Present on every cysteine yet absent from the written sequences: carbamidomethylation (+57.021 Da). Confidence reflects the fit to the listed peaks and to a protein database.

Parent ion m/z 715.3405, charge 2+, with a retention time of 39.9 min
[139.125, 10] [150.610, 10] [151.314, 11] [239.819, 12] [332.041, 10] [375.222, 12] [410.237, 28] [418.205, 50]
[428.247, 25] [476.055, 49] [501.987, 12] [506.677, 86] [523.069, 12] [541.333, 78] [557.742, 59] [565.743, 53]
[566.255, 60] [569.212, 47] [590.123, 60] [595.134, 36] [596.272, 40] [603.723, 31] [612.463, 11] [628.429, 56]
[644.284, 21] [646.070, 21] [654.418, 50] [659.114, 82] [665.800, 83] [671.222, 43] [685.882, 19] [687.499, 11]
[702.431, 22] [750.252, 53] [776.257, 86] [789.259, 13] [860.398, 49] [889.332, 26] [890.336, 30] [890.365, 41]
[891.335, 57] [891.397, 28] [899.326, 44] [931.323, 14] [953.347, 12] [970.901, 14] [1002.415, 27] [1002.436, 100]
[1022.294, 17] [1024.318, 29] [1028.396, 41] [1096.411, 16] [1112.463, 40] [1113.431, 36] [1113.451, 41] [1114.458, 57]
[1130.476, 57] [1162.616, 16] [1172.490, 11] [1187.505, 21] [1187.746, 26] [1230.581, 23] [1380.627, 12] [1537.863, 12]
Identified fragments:
  418.205 y3 +ENR
  776.257 y5 +Y[Phospho]D
  889.332 y6 +I
  1002.436 y7 +I
  1130.476 y8 +Q
  565.743 y8^2
  428.247 b4
  541.333 b5 +I
  654.418 b6 +I
  1112.463 y8-H2O
  1113.451 y8-NH3
  410.237 b4-H2O
Likeliest peptide: SIVQIIY[Phospho]DENR - 50%; else SLVQIIY[Phospho]DENR - 50%
Observed mass: 1428.666 Da

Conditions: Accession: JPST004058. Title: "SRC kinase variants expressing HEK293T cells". Derived from Homo sapiens. Conditions of this sample: strain: HEK293T; material: cell lysate; extract: TiO2 phosphopeptide enrichment. Digestion: trypsin.